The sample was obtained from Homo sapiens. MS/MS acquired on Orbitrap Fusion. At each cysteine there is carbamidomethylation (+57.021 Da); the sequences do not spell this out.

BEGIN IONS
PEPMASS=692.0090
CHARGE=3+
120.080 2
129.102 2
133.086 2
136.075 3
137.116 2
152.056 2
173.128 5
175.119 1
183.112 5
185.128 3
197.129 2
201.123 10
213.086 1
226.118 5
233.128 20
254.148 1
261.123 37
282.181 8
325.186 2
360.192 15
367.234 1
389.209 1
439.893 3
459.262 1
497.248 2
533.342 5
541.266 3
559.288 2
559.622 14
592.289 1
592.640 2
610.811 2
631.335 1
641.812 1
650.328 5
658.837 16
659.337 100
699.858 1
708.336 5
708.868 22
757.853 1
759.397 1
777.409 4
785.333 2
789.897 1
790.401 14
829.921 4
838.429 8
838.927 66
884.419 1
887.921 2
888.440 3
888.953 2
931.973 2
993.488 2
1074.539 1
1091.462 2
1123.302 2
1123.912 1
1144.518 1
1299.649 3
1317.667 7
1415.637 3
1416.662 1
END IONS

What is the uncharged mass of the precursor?
2073.005 Da; that is (m/z − 1.00728) times 3.

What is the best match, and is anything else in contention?
- LSVPYVPQVTDEDR(+10)LS(ph)R(+10): 0.99

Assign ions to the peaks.
659.337 p-H3PO4(3+), 838.927 y14-H3PO4(2+), 261.123 internal PY, 708.868 y12-H3PO4(2+), 233.128 internal PY-CO, 360.192 internal VPY, 790.401 y13-H3PO4(2+), 201.123 b2, 282.181 b3-H2O, 1317.667 y11-H3PO4, 173.128 a2, 226.118 internal PQ, 708.336 y11(2+), 183.112 b2-H2O, 533.342 y4-H3PO4, 777.409 y6-H3PO4, 136.075 imm. Y, 1415.637 y11, 541.266 internal PQVTD, 185.128 y1, 610.811 y10-H3PO4(2+), 325.186 internal VPQ, 887.921 y14(2+), 497.248 y8-H3PO4(2+), 993.488 y8-H3PO4, 1091.462 y8, 197.129 internal VP, 931.973 y16-H3PO4(2+), 367.234 y3-H3PO4, 389.209 y6-H3PO4(2+), 757.853 y12(2+), 254.148 y2-H3PO4, 631.335 y4, 1416.662 y11 isotope, 459.262 internal VPYV, 592.289 y14(3+)